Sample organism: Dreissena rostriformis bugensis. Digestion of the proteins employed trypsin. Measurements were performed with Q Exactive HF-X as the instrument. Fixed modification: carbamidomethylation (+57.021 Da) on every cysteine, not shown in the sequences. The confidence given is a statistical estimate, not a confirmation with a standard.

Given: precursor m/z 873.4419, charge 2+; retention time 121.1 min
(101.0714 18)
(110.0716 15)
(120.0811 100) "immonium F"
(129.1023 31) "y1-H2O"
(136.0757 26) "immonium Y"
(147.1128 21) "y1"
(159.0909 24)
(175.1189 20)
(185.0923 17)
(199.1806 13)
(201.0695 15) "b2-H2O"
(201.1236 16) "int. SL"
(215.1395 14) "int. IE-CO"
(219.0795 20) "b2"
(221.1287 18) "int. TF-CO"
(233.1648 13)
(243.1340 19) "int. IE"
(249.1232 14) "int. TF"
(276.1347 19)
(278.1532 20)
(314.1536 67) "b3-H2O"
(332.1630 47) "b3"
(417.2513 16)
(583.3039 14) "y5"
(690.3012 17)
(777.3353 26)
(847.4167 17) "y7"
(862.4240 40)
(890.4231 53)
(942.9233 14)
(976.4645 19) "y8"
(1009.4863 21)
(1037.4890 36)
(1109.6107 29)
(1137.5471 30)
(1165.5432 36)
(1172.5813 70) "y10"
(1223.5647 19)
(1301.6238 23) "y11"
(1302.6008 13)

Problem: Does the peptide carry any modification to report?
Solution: No, none to report.

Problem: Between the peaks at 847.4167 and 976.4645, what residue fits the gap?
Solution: Taking the difference yields 129.0478, in agreement with glutamate (E), residue mass 129.0426.

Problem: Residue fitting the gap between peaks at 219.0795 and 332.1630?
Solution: The peaks are 113.0835 apart, matching leucine or isoleucine (L/I) with residue mass 113.0841.

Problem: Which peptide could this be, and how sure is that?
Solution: MSLIEPVETYTFSTK
Certainty: high, 90%

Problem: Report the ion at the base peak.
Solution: The ion immonium F gives the peak at m/z 120.0811; it corresponds to the immonium ion of phenylalanine.